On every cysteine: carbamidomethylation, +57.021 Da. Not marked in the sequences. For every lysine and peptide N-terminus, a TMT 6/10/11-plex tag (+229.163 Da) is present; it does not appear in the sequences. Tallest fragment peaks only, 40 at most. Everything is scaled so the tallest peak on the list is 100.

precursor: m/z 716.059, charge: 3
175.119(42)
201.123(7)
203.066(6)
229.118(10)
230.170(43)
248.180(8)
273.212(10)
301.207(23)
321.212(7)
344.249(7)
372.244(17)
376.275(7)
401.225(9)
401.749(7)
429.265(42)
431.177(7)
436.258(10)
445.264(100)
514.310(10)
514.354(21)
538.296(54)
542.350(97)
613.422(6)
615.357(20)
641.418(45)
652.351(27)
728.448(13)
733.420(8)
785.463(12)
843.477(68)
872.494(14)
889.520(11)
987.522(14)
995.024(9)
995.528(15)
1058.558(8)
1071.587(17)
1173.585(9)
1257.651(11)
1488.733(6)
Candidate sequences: {"AAGLVSDLDADSGLTLSRR": "firm"}
PTMs: only the fixed ones
Monoisotopic mass: 2145.1593 Da
Matched intensity: 94%
Backbone bonds with an ion: 11 of 18
Assignments:
175.119(42) <y1>
201.123(7) <int. LS>
203.066(6) <int. SD>
229.118(10) <int. DL>
230.170(43) <tag ion>
248.180(8) <n/a>
273.212(10) <a1>
301.207(23) <b1>
321.212(7) <n/a>
344.249(7) <a2>
372.244(17) <b2>
376.275(7) <n/a>
401.225(9) <y3-NH3>
401.749(7) <y7²⁺>
429.265(42) <b3>
431.177(7) <int. SDLD>
436.258(10) <y8-H2O²⁺>
445.264(100) <y8²⁺>
514.310(10) <y4-NH3>
514.354(21) <a4>
538.296(54) <y10²⁺>
542.350(97) <b4>
613.422(6) <a5>
615.357(20) <y5-NH3>
641.418(45) <b5>
652.351(27) <y12²⁺>
728.448(13) <b6>
733.420(8) <n/a>
785.463(12) <y7-NH3>
843.477(68) <b7>
872.494(14) <y8-NH3>
889.520(11) <y8>
987.522(14) <y9-NH3>
995.024(9) <n/a>
995.528(15) <n/a>
1058.558(8) <y10-NH3>
1071.587(17) <b9>
1173.585(9) <y11-NH3>
1257.651(11) <b11>
1488.733(6) <y14-NH3>

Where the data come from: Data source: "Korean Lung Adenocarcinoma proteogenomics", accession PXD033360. Sample source (organism): Homo sapiens. Experimental condition: material: lung tissue; clinical group: never-smoker lung adenocarcinoma without EGFR or ALK alteration; extract: tryptic peptides, high-pH reversed-phase fraction, global proteome; fraction: 13. Proteins were subjected to digestion with trypsin. Instrument: Q Exactive (fragmentation by HCD).